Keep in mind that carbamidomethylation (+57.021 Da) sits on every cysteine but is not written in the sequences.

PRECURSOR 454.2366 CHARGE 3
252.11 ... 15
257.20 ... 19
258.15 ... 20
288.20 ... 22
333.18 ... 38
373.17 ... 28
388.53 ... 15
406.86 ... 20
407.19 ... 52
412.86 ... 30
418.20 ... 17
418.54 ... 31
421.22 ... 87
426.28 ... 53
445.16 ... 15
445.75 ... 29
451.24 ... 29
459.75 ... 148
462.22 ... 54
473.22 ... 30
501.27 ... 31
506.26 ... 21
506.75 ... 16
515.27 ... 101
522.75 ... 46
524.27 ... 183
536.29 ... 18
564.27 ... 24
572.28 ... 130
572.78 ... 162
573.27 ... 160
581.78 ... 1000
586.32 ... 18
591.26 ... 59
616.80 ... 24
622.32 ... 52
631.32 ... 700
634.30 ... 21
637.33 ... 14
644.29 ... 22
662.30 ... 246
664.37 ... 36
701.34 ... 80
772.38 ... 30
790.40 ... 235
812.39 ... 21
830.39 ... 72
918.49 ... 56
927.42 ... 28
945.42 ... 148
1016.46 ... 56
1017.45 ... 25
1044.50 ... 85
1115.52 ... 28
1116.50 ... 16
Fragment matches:
ion	m/z
y(3) +DAK	333.18
y(4) +E	462.22
y(5) +E	591.26
y(6) +A	662.30
y(7) +K	790.40
y(8) +K	918.49
y(8)(2+)	459.75
y(9)(2+) +E	524.27
y(10)(2+) +D	581.78
y(11)(2+) +V	631.32
y(11)(3+)	421.22
b(10)(2+)	572.28
y(6)-H2O	644.29
y(7)-H2O	772.38
y(8)-NH3(2+)	451.24
y(9)-H2O(2+)	515.27
y(10)-H2O(2+)	572.78
y(10)-NH3(2+)	573.27
y(11)-H2O(2+)	622.32
b(9)-NH3(2+)	506.26
KK internal	257.20
EK internal	258.15
DEK internal	373.17
AEED internal	445.16
DEKK internal	501.27
Peptide: VVDEKKAEEDAK
ID confidence: 0.99
Chemical formula: C57H97N15O23 | Mass error: -0.1 ppm | Bonds covered: 10 of 11 | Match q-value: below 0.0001 | Taxon: Myxococcus xanthus | Neutral mass: 1359.688 Da | Residues the ladder does not order: A11-K12

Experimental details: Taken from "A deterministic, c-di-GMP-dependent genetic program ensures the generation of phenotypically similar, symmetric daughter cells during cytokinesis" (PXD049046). Biological source: Myxococcus xanthus. The sample: material: cells; treatment: biotin 100 µM and cephalexin 35 µg/ml; time: 4 h; medium: 1% CTT liquid medium; extract: streptavidin enrichment of biotinylated proteins, on-bead tryptic digest. Enzyme used for proteolysis: trypsin. The instrument in this experiment was Orbitrap Exploris 480; ions were fragmented by HCD.